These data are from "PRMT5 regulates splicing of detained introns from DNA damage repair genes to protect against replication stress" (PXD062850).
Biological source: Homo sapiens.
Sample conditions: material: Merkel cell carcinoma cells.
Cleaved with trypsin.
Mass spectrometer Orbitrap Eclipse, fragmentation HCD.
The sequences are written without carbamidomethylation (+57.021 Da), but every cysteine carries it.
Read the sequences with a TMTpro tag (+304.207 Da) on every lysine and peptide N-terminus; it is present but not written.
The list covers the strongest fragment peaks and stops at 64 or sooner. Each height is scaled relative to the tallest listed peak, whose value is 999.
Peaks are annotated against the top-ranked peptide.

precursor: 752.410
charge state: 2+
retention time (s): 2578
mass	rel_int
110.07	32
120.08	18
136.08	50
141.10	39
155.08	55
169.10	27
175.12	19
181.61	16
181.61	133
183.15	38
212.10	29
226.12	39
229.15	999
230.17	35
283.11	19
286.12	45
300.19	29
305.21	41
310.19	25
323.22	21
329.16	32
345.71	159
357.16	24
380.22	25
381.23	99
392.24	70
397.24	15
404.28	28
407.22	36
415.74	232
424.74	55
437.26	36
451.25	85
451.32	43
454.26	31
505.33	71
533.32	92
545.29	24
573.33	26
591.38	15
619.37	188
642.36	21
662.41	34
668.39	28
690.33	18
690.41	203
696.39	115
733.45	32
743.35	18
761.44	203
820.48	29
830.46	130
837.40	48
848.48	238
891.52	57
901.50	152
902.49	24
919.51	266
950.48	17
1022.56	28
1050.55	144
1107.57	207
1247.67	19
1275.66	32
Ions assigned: 229.15 (y2) | 300.19 (y3) | 397.24 (y4) | 454.26 (y5) | 392.24 (b1) | 505.33 (b2) | 619.37 (b3) | 690.41 (b4) | 761.44 (b5) | 848.48 (b6) | 919.51 (b7) | 1050.55 (b8) | 1107.57 (b9) | 1275.66 (b11) | 830.46 (b6-H2O) | 901.50 (b7-H2O) | 902.49 (b7-NH3) | 591.38 (a3) | 662.41 (a4) | 733.45 (a5) | 820.48 (a6) | 891.52 (a7) | 1022.56 (a8) | 1247.67 (a11) | 141.10 (PA-CO internal) | 155.08 (GP internal) | 169.10 (PA internal) | 226.12 (GPA internal) | 286.12 (MGP internal) | 357.16 (AMGP internal) | 305.21 (cleaved tag)
Likeliest peptide: SLNAASAMGPAPL
Estimated confidence: very strong
Calculated monoisotopic mass: 1502.8088 Da
Matched intensity: 68%
Cleavages seen: 11 of 12
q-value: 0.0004
Organism: Homo sapiens
Order taken from the database: P12-L13